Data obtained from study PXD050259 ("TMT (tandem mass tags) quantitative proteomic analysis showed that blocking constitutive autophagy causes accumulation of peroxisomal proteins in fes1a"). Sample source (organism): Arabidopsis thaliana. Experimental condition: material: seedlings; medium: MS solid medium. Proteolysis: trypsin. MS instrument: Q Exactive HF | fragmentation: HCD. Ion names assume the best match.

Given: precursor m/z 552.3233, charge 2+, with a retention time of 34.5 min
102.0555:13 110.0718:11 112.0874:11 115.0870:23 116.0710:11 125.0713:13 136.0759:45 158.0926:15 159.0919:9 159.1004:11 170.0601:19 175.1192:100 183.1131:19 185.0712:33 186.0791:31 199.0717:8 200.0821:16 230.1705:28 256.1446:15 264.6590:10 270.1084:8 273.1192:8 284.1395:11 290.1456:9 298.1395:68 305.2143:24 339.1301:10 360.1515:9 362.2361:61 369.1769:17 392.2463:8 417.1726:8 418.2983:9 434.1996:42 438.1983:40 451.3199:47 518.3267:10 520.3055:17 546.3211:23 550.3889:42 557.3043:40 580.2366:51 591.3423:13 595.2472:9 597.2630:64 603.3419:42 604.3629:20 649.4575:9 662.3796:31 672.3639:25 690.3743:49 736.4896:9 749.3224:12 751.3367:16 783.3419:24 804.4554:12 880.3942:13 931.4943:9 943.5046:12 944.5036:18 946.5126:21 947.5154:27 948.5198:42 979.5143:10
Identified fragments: y1 (175.12) | y5 (557.30) | b1 (418.30) | b3 (604.36) | y1-NH3 (158.09) | E immonium (102.06) | R-NH3 immonium (112.09) | tag ion (305.21)
Possible sequences:
* [+304.2071]-IEGPVER	0.90
Modifications: a TMTpro tag on the N-terminus | Chemical formula: C42[13C]7H83N11[15N]2O15 | Precursor error: +1.2 ppm | Intensity explained: 16%